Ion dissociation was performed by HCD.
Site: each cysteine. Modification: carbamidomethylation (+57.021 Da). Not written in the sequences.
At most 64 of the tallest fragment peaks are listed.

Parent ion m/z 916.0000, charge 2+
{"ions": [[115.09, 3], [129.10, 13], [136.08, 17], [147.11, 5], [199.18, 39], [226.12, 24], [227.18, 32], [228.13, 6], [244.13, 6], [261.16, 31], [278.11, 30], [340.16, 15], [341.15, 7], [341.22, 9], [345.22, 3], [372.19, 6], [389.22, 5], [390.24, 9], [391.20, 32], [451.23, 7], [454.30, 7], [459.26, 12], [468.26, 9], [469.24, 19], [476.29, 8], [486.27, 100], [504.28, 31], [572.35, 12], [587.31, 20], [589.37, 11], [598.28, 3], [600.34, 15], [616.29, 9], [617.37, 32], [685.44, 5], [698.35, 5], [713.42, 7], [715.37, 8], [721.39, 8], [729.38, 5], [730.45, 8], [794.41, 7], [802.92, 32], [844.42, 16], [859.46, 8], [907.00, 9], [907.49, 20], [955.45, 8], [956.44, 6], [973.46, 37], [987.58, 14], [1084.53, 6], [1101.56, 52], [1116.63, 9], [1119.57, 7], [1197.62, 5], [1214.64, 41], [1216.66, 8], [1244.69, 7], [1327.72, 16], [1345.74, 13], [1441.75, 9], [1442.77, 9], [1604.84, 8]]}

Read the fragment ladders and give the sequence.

Precursor m/z = 916.0000, charge = 2+, neutral mass = 1829.985 Da.

With water plus a proton (19.018) as the starting point, the y ladder from the C-terminus reads:
y1 147.11: +128.09 = K
y2 261.16: +114.05 = N
y3 389.22: +128.06 = Q
y4 486.27: +97.05 = P
y5 587.31: +101.04 = T
y6 715.37: +128.06 = Q
y7 844.42: +129.05 = E
y8 973.46: +129.04 = E
y9 1101.56: +128.10 = K
y10 1214.64: +113.08 = L/I
y11 1327.72: +113.08 = L/I
y12 1441.75: +114.03 = N
Last y -> MH+ (whole peptide): 389.24 = a gap of unknown composition

b series, read from the N-terminus, beginning at a proton (1.007):
b2 227.18: +226.17 = tentatively L/I + L/I
b3 390.24: +163.06 = Y
b4 504.28: +114.04 = N
b5 617.37: +113.09 = L/I
b6 730.45: +113.08 = L/I
b8 987.58: +257.13 = a mass that would fit A + W, or E + K, or R + T
b9 1116.63: +129.05 = E
b10 1244.69: +128.06 = Q
b11 1345.74: +101.05 = T

Reading, N- to C-terminus: [gap 226.17]YNLLKEEQTPQNK (unresolved stretches are given as masses). Each L may be isoleucine.

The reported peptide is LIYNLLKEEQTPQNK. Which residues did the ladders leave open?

226.17 = LI (calculated 226.168)
Peptide mass: 1829.989 Da (calculated).

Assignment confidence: 0.99
Explained peaks: 147.11 = y1, 261.16 = y2, 389.22 = y3, 486.27 = y4, 587.31 = y5, 715.37 = y6, 844.42 = y7, 973.46 = y8, 1101.56 = y9, 1214.64 = y10, 1327.72 = y11, 1441.75 = y12, 721.39 = y12^2, 1604.84 = y13, 802.92 = y13^2, 859.46 = y14^2, 227.18 = b2, 390.24 = b3, 504.28 = b4, 617.37 = b5, 730.45 = b6, 987.58 = b8, 1116.63 = b9, 1244.69 = b10, 1345.74 = b11, 129.10 = y1-18, 244.13 = y2-17, 372.19 = y3-17, 468.26 = y4-18, 469.24 = y4-17, 698.35 = y6-17, 955.45 = y8-18, 956.44 = y8-17, 1084.53 = y9-17, 1197.62 = y10-17, 794.41 = y13-17^2, 600.34 = b5-17, 713.42 = b6-17, 199.18 = a2, 476.29 = a4, 589.37 = a5, 907.00 = parent-18^2, 907.49 = parent-17^2, 226.12 = int. PQ, 228.13 = int. NL, 278.11 = int. YN, 340.16 = int. PQN, 341.22 = int. NLL, 391.20 = int. IYN, 136.08 = Imm-Y